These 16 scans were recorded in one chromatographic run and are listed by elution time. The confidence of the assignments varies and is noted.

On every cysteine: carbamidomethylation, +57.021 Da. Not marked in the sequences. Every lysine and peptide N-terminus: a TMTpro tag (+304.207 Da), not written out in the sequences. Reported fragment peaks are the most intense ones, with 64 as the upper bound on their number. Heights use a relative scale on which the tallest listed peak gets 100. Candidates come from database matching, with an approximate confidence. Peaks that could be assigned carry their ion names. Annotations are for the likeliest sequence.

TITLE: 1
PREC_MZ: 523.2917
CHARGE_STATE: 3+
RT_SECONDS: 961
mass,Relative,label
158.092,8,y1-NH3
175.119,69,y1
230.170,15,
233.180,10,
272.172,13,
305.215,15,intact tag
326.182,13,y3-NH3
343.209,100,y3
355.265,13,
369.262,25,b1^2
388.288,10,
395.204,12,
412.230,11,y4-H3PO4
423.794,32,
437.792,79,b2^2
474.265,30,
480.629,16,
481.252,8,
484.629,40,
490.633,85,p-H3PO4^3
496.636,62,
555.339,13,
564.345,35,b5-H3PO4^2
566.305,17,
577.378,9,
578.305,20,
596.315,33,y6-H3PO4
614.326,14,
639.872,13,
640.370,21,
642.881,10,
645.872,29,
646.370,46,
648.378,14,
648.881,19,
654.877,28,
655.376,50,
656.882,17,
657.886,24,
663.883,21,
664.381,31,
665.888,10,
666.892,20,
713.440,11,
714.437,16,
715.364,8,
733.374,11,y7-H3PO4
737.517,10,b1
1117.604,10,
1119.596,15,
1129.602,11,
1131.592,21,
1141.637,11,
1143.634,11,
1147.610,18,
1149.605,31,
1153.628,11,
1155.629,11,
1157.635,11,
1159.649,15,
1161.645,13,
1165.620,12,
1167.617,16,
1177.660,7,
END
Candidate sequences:
* KHPSS[Phospho]PAR: high, 95%

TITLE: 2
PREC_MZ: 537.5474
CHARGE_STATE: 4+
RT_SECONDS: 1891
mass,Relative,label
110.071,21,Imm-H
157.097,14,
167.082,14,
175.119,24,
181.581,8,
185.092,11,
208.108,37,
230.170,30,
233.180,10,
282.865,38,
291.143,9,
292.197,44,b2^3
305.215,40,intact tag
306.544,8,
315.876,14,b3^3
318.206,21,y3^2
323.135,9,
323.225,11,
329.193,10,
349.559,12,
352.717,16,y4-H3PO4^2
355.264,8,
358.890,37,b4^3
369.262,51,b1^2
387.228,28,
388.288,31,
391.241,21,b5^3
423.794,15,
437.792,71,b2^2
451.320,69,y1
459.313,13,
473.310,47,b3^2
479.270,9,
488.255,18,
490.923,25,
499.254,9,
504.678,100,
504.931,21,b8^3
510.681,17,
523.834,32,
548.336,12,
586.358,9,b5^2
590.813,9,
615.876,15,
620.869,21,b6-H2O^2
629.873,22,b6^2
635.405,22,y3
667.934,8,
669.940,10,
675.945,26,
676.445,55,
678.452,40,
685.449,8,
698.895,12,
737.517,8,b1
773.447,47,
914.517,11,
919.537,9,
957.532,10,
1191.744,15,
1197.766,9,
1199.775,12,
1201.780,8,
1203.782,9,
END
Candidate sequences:
* KHAEPSSS[Phospho]PSK: high, 90%

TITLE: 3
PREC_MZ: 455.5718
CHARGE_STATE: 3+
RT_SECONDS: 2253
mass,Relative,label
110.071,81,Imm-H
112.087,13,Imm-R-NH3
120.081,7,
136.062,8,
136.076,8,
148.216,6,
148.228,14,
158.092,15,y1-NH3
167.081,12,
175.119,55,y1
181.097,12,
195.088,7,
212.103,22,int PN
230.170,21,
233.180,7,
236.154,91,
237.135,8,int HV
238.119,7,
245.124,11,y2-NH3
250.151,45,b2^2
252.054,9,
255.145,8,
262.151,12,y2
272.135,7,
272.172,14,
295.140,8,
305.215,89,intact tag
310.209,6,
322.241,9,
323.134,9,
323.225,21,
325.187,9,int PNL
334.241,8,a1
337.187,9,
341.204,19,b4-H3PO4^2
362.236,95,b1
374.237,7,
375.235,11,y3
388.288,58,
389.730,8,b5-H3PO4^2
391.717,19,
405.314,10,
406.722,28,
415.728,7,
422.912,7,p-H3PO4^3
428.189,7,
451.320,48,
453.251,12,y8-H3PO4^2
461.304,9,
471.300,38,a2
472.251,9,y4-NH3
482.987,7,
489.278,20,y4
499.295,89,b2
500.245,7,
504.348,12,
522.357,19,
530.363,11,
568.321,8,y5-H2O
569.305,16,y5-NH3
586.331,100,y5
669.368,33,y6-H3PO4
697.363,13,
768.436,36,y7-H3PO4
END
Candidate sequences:
* GHVT[Phospho]PNLSR: very high, 99%

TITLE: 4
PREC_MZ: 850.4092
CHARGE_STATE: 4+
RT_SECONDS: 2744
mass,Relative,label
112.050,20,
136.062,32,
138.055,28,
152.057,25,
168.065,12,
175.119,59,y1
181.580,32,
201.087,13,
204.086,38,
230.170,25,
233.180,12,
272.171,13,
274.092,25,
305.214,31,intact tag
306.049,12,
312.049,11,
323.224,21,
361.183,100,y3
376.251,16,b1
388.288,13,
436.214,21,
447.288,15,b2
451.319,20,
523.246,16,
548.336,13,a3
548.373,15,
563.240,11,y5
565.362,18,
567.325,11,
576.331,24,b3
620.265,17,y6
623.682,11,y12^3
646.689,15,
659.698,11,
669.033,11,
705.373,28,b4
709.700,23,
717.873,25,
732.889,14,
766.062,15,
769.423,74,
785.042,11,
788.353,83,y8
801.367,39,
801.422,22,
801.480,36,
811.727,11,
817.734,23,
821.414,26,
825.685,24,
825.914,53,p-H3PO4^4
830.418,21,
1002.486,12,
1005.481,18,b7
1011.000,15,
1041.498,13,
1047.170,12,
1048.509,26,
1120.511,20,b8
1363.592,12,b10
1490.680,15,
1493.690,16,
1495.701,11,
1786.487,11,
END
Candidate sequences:
* AAEEQGDDQDS[Phospho]EKSKPAGSDGER: low, 50%
* AAEEQGDDQDSEKS[Phospho]KPAGSDGER: low, 45%

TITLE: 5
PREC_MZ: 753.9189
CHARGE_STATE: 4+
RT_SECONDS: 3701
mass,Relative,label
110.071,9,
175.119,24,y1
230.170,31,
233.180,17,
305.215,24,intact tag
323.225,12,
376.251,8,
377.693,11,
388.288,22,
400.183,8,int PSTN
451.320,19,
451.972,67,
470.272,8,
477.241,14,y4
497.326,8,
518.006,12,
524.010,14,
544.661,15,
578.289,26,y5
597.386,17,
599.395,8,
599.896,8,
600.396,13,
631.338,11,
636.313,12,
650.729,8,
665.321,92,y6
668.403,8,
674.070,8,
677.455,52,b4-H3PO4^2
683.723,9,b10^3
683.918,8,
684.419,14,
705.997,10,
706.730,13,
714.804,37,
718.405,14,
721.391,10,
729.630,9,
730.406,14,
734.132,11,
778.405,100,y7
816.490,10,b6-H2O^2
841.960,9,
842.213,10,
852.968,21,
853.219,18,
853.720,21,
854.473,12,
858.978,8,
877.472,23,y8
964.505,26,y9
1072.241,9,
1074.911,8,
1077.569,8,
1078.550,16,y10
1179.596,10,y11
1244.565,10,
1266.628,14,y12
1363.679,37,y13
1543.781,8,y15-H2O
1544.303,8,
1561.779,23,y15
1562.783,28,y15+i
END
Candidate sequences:
* KKTT[Phospho]PTPSTNSVLSTSTNR: high, 85%
* KKT[Phospho]TPTPSTNSVLSTSTNR: very low, 10%

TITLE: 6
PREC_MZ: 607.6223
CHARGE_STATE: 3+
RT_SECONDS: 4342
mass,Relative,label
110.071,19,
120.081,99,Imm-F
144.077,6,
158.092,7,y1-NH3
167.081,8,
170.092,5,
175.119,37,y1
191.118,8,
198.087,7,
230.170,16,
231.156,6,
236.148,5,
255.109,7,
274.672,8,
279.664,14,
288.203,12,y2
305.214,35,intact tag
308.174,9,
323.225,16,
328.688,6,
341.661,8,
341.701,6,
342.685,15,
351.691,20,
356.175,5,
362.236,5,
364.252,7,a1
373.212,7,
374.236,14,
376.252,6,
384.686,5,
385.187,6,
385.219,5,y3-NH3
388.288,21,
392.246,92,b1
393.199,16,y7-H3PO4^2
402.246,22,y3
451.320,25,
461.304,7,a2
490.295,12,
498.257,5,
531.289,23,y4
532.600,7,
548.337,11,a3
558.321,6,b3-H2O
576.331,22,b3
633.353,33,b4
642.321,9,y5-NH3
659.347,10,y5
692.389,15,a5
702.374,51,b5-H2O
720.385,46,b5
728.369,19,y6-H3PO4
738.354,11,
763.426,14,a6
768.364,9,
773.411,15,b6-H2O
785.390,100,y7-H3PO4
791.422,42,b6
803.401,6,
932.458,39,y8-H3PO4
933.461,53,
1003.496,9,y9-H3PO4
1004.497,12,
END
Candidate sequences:
* SPSGSAFGS[Phospho]QENLR: very high, 99%

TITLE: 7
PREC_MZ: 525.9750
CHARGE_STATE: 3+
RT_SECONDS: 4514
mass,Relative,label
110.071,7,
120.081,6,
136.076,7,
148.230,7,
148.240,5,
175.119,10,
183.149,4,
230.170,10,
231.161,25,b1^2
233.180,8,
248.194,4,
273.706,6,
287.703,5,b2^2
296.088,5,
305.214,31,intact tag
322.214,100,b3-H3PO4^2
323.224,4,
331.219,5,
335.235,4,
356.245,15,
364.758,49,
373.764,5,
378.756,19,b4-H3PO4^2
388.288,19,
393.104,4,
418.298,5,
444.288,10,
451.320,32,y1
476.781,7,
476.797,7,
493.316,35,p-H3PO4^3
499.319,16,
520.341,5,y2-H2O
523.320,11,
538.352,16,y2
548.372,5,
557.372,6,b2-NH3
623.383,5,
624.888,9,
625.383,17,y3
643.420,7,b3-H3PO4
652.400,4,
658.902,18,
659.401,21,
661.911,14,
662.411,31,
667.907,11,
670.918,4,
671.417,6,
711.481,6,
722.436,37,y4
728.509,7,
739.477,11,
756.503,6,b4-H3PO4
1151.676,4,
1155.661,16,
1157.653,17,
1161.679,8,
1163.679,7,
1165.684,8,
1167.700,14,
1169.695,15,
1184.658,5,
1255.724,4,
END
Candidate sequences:
* RLS[Phospho]LPSSK: very high, 99%

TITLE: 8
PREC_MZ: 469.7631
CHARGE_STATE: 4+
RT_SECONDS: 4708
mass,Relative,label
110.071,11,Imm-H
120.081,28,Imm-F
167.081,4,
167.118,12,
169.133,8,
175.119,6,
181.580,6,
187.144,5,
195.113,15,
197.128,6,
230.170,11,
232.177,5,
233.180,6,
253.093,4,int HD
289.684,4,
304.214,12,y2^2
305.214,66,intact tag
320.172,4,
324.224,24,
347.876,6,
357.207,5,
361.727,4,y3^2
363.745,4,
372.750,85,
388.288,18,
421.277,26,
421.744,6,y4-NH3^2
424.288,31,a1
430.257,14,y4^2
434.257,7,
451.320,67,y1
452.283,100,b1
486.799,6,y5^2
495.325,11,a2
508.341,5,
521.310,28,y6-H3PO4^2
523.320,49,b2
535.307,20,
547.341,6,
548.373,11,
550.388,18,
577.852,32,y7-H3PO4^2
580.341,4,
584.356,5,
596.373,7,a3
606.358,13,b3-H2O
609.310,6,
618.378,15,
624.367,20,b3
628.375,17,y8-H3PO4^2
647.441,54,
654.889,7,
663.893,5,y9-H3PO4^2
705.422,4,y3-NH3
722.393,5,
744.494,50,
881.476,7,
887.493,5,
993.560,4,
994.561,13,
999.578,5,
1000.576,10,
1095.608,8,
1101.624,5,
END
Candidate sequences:
* FATLS[Phospho]LHDRK: very high, 99%

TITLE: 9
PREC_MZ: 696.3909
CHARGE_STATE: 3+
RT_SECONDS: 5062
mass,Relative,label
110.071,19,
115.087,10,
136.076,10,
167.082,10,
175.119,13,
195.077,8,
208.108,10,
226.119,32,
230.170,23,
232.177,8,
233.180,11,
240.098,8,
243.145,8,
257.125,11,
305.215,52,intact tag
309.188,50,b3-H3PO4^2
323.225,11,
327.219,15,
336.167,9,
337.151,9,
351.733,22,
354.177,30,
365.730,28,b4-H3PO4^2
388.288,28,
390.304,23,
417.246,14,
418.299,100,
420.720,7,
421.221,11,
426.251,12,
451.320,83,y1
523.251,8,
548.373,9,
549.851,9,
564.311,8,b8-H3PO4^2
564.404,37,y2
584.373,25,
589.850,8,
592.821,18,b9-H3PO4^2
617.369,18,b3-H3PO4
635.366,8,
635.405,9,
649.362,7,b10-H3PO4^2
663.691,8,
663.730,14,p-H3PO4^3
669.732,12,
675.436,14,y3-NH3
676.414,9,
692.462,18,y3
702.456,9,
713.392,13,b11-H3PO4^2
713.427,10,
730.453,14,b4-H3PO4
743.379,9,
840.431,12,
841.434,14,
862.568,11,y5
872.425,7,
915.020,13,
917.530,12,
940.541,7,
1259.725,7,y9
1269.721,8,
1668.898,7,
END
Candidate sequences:
* RSS[Phospho]LPNGEGLQLK: high, 85%
* RS[Phospho]SLPNGEGLQLK: very low, 15%

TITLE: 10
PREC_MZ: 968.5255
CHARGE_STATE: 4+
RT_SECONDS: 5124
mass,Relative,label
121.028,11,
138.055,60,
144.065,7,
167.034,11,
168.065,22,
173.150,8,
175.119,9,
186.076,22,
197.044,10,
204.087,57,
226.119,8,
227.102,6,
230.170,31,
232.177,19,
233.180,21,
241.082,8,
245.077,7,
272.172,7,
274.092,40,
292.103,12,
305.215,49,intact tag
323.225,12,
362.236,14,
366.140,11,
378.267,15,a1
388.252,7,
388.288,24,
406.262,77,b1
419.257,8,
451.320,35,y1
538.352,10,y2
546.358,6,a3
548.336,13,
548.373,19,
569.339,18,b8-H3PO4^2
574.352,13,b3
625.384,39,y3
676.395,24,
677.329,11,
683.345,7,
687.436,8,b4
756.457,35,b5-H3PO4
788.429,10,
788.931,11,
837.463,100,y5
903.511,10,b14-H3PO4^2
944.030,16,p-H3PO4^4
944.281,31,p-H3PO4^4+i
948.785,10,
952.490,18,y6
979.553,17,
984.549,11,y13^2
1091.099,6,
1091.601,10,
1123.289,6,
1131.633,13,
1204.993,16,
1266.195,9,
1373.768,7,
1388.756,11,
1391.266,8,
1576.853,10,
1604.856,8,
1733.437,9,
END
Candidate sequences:
* TPALS[Phospho]PQRPLTTQQPQSGTLKDPDSSK: high, 90%

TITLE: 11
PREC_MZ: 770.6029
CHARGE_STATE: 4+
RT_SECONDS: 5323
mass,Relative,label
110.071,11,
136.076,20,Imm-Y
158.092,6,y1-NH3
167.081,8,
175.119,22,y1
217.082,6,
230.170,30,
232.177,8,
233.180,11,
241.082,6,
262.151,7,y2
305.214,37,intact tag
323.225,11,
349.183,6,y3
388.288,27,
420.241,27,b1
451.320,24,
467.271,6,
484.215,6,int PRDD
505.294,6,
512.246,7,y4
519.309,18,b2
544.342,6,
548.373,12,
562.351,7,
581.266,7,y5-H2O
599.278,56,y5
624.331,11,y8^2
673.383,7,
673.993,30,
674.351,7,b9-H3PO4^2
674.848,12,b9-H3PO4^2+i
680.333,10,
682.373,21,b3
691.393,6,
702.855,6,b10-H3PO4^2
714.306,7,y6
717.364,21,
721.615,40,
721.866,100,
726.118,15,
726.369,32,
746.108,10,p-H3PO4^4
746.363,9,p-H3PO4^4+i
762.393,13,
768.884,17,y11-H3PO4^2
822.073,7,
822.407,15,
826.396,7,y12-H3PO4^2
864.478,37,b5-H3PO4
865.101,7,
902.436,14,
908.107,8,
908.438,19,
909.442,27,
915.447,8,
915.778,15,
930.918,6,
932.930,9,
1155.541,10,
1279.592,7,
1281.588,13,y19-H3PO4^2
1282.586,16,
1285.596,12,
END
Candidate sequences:
* DVYLS[Phospho]PRDDGYS[Phospho]TKDSYSSR: high, 90%
* DVYLS[Phospho]PRDDGYST[Phospho]KDSYSSR: very low, 5%

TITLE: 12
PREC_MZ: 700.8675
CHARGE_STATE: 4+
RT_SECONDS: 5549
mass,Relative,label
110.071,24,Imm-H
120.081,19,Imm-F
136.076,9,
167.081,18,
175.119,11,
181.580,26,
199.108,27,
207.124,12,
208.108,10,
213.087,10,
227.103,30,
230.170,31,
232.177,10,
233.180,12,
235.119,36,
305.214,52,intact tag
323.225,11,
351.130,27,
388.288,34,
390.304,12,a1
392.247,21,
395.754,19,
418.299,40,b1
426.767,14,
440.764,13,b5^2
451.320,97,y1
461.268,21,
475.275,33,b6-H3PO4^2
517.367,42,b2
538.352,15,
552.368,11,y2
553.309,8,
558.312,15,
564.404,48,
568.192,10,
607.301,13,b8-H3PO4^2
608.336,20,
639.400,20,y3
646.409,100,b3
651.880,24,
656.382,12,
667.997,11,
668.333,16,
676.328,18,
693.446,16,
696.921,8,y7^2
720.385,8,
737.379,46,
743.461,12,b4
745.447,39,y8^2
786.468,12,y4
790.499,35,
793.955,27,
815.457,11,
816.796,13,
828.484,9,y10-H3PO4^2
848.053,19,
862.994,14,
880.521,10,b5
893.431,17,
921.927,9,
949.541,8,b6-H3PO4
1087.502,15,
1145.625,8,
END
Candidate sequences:
* LVEPHS[Phospho]PS[Phospho]PSSKFSTK: very high, 99%

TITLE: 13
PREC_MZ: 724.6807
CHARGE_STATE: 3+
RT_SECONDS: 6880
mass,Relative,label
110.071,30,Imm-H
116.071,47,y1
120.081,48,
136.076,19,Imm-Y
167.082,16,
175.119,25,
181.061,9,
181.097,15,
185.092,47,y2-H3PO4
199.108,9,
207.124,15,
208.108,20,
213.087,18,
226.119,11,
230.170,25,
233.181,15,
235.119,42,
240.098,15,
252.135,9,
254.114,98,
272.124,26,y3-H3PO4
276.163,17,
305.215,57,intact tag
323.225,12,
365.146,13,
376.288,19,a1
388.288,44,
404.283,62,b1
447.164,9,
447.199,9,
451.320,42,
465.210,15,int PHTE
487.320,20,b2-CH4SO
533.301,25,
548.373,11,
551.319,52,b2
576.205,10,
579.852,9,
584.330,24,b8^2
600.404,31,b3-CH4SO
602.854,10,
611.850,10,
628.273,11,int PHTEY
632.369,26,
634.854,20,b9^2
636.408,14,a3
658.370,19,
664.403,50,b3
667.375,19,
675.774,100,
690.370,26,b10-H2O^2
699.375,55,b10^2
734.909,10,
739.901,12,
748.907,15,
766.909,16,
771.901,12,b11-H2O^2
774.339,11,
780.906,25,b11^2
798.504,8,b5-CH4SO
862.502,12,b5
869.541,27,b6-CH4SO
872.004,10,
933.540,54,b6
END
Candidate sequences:
* VM[Oxidation]IPTAPHTEYIESS[Phospho]P: high, 90%
* VM[Oxidation]IPTAPHTEYIES[Phospho]SP: very low, 5%

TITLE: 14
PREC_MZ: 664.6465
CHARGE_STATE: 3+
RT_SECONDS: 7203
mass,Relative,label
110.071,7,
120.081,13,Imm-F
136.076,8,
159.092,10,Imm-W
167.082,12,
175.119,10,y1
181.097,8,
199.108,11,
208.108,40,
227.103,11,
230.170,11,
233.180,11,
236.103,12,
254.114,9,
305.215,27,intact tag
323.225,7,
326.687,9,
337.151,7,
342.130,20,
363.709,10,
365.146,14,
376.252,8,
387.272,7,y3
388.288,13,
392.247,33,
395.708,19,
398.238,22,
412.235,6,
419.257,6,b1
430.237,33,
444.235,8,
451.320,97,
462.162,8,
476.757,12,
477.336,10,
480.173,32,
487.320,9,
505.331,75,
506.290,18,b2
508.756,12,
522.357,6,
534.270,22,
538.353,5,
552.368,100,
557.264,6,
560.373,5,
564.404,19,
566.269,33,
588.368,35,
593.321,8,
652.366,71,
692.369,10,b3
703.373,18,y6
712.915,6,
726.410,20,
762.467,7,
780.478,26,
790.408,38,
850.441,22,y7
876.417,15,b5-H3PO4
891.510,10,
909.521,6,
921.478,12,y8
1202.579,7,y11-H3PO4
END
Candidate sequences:
* NSWDS[Phospho]PAFSNDVIR: high, 90%

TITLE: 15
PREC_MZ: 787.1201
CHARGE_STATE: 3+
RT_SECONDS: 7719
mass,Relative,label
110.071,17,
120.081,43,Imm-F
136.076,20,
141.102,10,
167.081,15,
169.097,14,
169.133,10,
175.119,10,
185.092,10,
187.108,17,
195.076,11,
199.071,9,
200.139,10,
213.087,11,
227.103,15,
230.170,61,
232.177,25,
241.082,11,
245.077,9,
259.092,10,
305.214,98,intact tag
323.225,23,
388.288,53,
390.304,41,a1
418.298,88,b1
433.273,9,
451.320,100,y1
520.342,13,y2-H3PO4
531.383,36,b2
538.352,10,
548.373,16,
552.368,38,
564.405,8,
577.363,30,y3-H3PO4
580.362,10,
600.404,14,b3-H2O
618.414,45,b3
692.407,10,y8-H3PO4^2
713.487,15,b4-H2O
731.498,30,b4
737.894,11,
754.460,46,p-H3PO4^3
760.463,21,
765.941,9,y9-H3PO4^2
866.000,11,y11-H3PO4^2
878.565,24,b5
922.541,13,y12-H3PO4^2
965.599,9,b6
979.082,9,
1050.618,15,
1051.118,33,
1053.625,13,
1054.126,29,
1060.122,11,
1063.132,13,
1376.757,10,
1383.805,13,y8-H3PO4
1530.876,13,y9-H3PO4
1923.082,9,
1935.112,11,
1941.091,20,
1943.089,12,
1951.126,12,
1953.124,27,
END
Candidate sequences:
* IISIFSGTEKGS[Phospho]K: high, 85%
* IISIFSGT[Phospho]EKGSK: very low, 10%

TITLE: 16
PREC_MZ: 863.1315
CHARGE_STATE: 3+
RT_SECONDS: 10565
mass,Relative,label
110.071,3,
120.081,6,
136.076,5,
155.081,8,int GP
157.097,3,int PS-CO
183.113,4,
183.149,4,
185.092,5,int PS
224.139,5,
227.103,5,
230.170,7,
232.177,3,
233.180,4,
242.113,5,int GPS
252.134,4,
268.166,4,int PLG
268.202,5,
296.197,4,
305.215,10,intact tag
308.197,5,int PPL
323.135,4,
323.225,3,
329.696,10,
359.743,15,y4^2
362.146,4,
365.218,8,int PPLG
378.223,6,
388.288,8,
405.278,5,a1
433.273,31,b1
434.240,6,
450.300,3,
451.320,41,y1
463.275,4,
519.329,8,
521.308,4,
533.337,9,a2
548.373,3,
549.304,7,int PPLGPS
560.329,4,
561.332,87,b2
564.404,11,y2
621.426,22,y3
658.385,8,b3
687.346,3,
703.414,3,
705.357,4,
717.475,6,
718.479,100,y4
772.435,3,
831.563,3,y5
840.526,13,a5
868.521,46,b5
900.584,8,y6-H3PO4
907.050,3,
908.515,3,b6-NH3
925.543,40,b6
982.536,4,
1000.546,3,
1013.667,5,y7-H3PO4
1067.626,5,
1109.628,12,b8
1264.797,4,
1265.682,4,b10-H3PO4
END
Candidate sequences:
* QQPPLGPSSS[Phospho]LLS[Phospho]LPGLK: low, 60%
* QQPPLGPSS[Phospho]SLLS[Phospho]LPGLK: very low, 35%

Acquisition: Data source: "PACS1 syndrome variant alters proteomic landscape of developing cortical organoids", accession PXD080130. Sample: Homo sapiens. Proteins were subjected to digestion with trypsin. Which instrument and fragmentation? Orbitrap Fusion Lumos and HCD.